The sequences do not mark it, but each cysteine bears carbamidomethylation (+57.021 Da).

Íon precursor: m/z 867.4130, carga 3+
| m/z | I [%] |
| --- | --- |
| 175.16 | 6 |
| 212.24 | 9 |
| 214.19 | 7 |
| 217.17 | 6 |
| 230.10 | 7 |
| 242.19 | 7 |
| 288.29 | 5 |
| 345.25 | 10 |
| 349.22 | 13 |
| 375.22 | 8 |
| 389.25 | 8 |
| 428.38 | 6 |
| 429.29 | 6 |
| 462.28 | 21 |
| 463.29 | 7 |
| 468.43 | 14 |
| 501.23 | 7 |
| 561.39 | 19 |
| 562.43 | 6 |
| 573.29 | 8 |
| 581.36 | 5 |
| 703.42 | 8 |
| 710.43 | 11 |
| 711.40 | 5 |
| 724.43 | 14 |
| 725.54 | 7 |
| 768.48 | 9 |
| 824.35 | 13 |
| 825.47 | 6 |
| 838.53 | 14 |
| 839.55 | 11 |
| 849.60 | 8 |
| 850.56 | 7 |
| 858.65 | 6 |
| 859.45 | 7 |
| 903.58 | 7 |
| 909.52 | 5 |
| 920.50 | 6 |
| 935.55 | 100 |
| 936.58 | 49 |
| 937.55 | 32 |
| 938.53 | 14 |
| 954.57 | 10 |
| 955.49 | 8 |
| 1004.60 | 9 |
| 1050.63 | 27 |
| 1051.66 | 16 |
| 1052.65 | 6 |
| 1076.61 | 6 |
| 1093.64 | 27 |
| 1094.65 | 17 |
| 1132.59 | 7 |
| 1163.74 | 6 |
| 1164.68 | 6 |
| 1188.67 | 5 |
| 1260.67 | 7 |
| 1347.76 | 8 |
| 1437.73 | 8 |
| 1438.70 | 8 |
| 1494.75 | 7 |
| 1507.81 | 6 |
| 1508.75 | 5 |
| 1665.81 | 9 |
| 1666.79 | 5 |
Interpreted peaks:
175.16	y(1) +R
349.22	y(3) +SS
462.28	y(4) +L
561.39	y(5) +V
724.43	y(6) +Y
838.53	y(7) +N
935.55	y(8) +P
468.43	y(8)^2
1050.63	y(9) +D
1163.74	y(10) +L
1507.81	y(14)
217.17	b(2) +TD
581.36	b(5) +LNH
824.35	b(7) +EN
1093.64	b(9) +LK(+27.99)
1437.73	b(13)
1665.81	b(15) +LD
1260.67	y(11)-18
920.50	b(8)-17
1076.61	b(9)-17
1132.59	b(10)-18
909.52	a(8)
710.43	b(6) or b(13)-18^2
463.29	y(4) iso1
562.43	y(5) iso1
725.54	y(6) iso1
825.47	b(7) iso1
936.58	y(8) iso1
1051.66	y(9) iso1
1094.65	b(9) iso1
1164.68	y(10) iso1
1438.70	b(13) iso1
1508.75	y(14) iso1
1666.79	b(15) iso1
Top hit: TDLNHENLK(+27.99)GGDDLDPNYVLSSR (confidence 90%)
Mods: formylation on K9; Elemental formula: C109H170N32O42; Backbone bonds with an ion: 13 of 22; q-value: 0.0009; Residues whose order the peaks leave open: T1-D2, L3-H5, E6-N7, L8-K9, G10-D13

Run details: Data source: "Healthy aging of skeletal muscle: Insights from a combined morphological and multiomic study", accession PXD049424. Biological source: Homo sapiens. The sample: material: skeletal muscle biopsy; clinical group: healthy (no neuromuscular disorder); extract: whole tissue protein lysate, tryptic digest. Peptides were generated by digestion with trypsin. MS instrument: Orbitrap Fusion Lumos | fragmentation: HCD. Expect fragment mass errors of up to 0.5 m/z.